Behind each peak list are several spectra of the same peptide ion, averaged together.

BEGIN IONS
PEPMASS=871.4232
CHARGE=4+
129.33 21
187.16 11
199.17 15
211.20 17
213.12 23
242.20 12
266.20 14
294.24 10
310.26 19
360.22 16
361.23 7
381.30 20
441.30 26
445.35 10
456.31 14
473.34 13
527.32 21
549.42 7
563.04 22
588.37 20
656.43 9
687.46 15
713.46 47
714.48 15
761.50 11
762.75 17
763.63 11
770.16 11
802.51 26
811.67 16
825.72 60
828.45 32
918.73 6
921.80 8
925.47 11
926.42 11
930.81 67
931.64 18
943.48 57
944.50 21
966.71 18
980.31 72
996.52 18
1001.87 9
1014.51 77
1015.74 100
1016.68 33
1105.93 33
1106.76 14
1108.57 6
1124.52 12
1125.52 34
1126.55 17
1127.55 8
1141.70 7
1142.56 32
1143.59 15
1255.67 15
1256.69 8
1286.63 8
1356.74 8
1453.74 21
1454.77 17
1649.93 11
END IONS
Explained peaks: 456.31 y4, 527.32 y5 +A, 656.43 y6 +E, 713.46 y7 +G, 828.45 y8 +D, 943.48 y9 +D, 1014.51 y10 +A, 1142.56 y11 +Q, 1255.67 y12 +L, 1356.74 y13 +T, 1453.74 y14 +P, 360.22 b3 +FPD, 473.34 b4 +L, 588.37 b5 +D, 687.46 b6 +V, 802.51 b7 +D, 1286.63 b13, 1649.93 b16 +LHL, 825.72 b16 2+, 930.81 b18 2+ +PL, 980.31 b19 2+ +V, 1015.74 b20 2+ +A, 266.20 y2-H2O, 381.30 y3-H2O, 925.47 y9-H2O, 996.52 y10-H2O, 1124.52 y11-H2O, 921.80 b18-H2O 2+, 1105.93 b22-H2O 2+, 445.35 a4 or b8 2+, 714.48 y7 isotope, 944.50 y9 isotope, 1143.59 y11 isotope, 1256.69 y12 isotope, 1454.77 y14 isotope
Likeliest peptide: FPDLDVDSPDGGALHLPLVAPTLQADDGEAGDHK (0.99)
Modified residues: none
Elemental formula: C152H232N40O54
Matched intensity: 68%
Bond coverage: 20 of 33
Stretches of unproven order: F1-D3, S8-A13, L14-L16, P17-L18, G31-K34

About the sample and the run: Origin (species): Zea mays. How were the ions fragmented? By HCD. Low-resolution MS/MS; allow 0.5 m/z on fragment masses.